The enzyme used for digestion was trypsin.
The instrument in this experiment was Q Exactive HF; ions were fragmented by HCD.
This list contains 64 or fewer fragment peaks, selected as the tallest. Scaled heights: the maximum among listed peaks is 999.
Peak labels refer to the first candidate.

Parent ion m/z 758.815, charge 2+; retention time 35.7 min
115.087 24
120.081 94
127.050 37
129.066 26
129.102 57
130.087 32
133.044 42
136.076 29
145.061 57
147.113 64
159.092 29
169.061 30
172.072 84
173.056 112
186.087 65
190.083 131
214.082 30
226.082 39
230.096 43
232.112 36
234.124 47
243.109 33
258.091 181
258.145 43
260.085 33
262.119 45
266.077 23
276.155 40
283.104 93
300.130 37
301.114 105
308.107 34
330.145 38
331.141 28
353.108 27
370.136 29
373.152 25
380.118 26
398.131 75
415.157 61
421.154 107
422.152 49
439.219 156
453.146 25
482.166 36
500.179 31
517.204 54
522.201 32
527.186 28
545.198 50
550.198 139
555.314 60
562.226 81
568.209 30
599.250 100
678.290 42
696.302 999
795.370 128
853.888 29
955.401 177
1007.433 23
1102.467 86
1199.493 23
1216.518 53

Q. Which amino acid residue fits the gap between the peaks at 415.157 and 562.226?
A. The spacing comes out at 147.069. That corresponds to phenylalanine (F), residue mass 147.068.

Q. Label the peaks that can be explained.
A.
120.08	immonium F
129.10	y1-H2O
130.09	y1-NH3
133.04	immonium C(cam)
136.08	immonium Y
145.06	a2
147.11	y1
173.06	b2
186.09	int(GQ)
230.10	int(PC[Carbamidomethyl]-CO)
234.12	int(NF-CO)
243.11	int(QN)
258.09	int(PC[Carbamidomethyl])
258.15	y2-H2O
262.12	int(NF)
276.16	y2
283.10	b3-H2O
300.13	int(GQN)
301.11	b3
308.11	int(FC[Carbamidomethyl])
398.13	b4-NH3
415.16	b4
421.15	int(PC[Carbamidomethyl]Y)
422.15	int(NFC[Carbamidomethyl])
439.22	y3
453.15	int(C[Carbamidomethyl]YE)
545.20	b5-NH3
550.20	int(PC[Carbamidomethyl]YE)
562.23	b5
599.25	y4
678.29	y5-H2O
696.30	y5
795.37	y6
955.40	y7
1102.47	y8
1199.49	y9-NH3
1216.52	y9

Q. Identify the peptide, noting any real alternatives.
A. DGQNFC[Carbamidomethyl]VPC[Carbamidomethyl]YEK (99%)

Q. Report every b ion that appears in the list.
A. b2, b3, b4 and b5.